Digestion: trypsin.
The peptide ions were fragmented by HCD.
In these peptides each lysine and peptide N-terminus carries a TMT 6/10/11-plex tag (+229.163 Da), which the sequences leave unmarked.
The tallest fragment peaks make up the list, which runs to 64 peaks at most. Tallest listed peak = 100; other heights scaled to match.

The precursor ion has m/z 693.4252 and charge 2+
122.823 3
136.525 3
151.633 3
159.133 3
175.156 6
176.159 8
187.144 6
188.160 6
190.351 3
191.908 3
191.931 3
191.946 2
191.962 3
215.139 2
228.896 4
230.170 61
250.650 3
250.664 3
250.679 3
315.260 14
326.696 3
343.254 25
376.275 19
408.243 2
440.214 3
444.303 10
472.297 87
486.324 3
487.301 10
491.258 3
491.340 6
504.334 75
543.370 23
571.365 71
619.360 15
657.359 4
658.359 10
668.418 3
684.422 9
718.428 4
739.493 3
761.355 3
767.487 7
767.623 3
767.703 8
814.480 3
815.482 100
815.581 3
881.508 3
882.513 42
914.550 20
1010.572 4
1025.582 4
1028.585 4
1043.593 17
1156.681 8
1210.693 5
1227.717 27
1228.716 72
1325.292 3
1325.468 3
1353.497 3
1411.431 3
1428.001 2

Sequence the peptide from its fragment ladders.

Neutral precursor mass: 1384.836 Da, from m/z 693.4252 at charge 2+.

The y series goes from the C-terminus, and its starting value is water plus a proton (19.018):
y1 376.275: +357.257 = K(+229.16)
y2 504.334: +128.059 = Q
y3 619.360: +115.026 = D
y4 718.428: +99.068 = V
y5 815.482: +97.054 = P
y6 914.550: +99.068 = V
y7 1043.593: +129.043 = E
The gap from the last y ion to the whole peptide (MH+) is 342.25, which corresponds to L/I with the terminal +229.16

b series read N-terminus first; origin at a proton (1.007):
b1 343.254: +342.247 = L/I with the terminal +229.16
b2 472.297: +129.043 = E
b3 571.365: +99.068 = V
b4 668.418: +97.053 = P
b5 767.487: +99.069 = V
b6 882.513: +115.026 = D
b7 1010.572: +128.059 = Q
From the final b ion to the full peptide (MH+, water subtracted): 357.26 = K(+229.16)

LEVPVDQK, calculated mass 1384.833 Da, is the peptide that was matched. These steps cannot tell L from I.

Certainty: confident, 99%
Peak identities: tag ion = 230.170, a1 = 315.260, b1 = 343.254, y1 = 376.275, y5++ = 408.243, int. PVDQ = 440.214, a2 = 444.303, b2 = 472.297, y2-H2O = 486.324, y2 = 504.334, a3 = 543.370, b3 = 571.365, y3 = 619.360, b4 = 668.418, precursor-H2O++ = 684.422, y4 = 718.428, a5 = 739.493, b5 = 767.487, y5 = 815.482, b6 = 882.513, y6 = 914.550, b7 = 1010.572, y7-H2O = 1025.582, y7 = 1043.593